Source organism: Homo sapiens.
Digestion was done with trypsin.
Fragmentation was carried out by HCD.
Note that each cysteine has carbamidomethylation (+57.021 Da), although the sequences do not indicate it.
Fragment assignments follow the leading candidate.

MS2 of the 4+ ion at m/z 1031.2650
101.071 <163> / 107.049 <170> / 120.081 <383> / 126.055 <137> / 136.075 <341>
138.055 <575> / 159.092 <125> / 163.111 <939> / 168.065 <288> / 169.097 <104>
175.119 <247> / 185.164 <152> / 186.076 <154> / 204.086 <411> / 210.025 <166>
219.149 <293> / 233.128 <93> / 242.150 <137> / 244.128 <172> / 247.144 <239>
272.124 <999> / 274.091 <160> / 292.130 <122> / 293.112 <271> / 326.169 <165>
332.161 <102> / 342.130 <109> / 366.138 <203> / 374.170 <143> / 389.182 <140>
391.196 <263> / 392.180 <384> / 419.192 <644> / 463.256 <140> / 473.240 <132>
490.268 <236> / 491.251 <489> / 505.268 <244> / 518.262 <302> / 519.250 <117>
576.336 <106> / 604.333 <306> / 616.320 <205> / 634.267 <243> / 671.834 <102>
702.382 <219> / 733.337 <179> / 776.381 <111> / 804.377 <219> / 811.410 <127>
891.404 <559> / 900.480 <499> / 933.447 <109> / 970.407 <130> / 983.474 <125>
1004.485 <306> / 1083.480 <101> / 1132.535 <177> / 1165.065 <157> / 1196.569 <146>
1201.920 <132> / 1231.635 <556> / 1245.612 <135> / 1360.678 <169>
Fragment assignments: 272.124 is b3, 419.192 is b4, 1231.635 is y11, 900.480 is y8, 491.251 is internal TFLE, 120.081 is F immonium, 136.075 is Y immonium, 518.262 is b5, 391.196 is a4, 175.119 is y1, 490.268 is a5, 702.382 is y6, 616.320 is y11++, 244.128 is a3, 1360.678 is y12, 101.071 is Q immonium, 332.161 is internal MSI, 671.834 is y12-H2O++
Ranking:
  GDVFVPMESRPDVVLQGNQMSITFLEPAYPTPGHVHR isolated at M+1 [tentative, 60%]
Precursor neutral mass: 4121.031 Da (M+1 peak)